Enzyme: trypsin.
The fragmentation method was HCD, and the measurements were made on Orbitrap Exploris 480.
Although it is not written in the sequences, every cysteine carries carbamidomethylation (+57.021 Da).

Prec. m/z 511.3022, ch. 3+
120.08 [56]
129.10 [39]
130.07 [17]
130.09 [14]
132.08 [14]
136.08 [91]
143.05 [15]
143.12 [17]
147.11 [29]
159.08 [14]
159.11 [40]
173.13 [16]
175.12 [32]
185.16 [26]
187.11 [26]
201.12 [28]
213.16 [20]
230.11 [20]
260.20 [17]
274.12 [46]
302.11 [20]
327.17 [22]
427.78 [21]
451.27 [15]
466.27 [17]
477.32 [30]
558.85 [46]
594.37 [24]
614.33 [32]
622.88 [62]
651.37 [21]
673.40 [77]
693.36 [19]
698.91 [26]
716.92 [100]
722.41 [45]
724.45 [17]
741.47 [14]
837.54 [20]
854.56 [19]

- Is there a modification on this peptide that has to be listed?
  Modifications to report: none.

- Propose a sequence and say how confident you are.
  VSTGAYVLSLLRPR (prob. 99%)

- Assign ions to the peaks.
  175.12 y1; 741.47 y6; 854.56 y7; 427.78 y7++; 477.32 y8++; 558.85 y9++; 594.37 y10++; 622.88 y11++; 673.40 y12++; 716.92 y13++; 187.11 b2; 724.45 y6-NH3; 837.54 y7-NH3; 327.17 b4-H2O; 159.11 a2; 159.08 int. TG; 173.13 int. LS-CO; 185.16 int. VL-CO; 201.12 int. LS; 213.16 int. VL; 230.11 int. TGA; 136.08 Imm-Y